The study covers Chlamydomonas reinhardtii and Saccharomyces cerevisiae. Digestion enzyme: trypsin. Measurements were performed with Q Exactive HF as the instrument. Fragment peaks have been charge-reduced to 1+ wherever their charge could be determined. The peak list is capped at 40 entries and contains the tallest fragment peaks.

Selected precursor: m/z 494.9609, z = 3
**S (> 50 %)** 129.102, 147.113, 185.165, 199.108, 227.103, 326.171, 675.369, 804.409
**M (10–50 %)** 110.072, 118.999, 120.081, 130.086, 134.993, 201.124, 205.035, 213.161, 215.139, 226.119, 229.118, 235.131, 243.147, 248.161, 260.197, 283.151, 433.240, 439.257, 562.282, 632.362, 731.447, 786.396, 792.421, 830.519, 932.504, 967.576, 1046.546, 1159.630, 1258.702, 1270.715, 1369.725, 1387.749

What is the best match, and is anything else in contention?
VLTTTHVVQLMLK - near certain, 99%

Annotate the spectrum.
[(147.113, "y1"), (260.197, "y2"), (731.447, "y6"), (830.519, "y7"), (967.576, "y8"), (1270.715, "y11"), (213.161, "b2"), (129.102, "y1-H2O"), (130.086, "y1-NH3"), (185.165, "a2"), (110.072, "immonium H")]

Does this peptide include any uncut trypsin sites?
Missed sites: 0.